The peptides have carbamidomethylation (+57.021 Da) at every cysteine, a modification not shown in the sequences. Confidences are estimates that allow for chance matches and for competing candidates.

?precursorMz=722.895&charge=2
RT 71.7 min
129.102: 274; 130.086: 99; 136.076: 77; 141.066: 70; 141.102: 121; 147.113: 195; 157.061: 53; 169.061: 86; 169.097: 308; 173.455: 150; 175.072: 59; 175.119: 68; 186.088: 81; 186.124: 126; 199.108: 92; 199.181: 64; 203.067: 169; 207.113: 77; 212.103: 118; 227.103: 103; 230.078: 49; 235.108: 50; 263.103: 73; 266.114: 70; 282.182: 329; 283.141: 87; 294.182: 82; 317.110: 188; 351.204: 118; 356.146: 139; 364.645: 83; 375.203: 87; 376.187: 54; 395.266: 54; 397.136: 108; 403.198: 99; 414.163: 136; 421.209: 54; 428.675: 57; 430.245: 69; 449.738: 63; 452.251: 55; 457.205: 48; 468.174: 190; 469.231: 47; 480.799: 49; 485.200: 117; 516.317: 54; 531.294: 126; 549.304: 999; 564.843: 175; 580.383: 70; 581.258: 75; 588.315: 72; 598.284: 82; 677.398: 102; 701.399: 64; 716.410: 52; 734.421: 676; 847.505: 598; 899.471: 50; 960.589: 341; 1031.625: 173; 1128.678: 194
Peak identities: 147.113 y1 +K | 294.182 y2 +F | 351.204 y3 +G | 452.251 y4 +T | 549.304 y5 +P | 677.398 y6 +K | 734.421 y7 +G | 847.505 y8 +L | 960.589 y9 +L | 480.799 y9 2+ | 1031.625 y10 +A | 516.317 y10 2+ | 1128.678 y11 +P | 564.843 y11 2+ | 203.067 b2 +SD | 317.110 b3 +N | 414.163 b4 +P | 485.200 b5 +A | 598.284 b6 +L | 129.102 y1-H2O | 130.086 y1-NH3 | 531.294 y5-H2O | 716.410 y7-H2O | 397.136 b4-NH3 | 468.174 b5-NH3 | 581.258 b6-NH3 | 175.072 a2 | 457.205 a5 | 141.102 internal-PA-CO | 169.097 internal-PA | 186.124 internal-GK | 199.108 internal-PT | 212.103 internal-NP | 230.078 internal-DN | 282.182 internal-PAL | 283.141 internal-NPA | 395.266 internal-PALL | 403.198 internal-PTGF | 580.383 internal-PALLGK
Putative peptide: SDNPALLGKPTGFK
Confidence: confident, 99%
Elemental formula: C65H105N17O20; Calculated monoisotopic mass: 1443.7722 Da; Matched intensity: 79%; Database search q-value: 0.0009; Termini: one end was not made by the enzyme

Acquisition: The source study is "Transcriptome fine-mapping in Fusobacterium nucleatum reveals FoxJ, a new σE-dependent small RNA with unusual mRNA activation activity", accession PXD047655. This sample is of Fusobacterium nucleatum subsp. nucleatum ATCC 23726 origin. Conditions of this sample: strain: ATCC 23726; material: cells; genome: NZ_CP028109.1. Enzymatic digestion was performed using trypsin. Tandem mass spectra were obtained on Orbitrap Fusion by means of HCD fragmentation.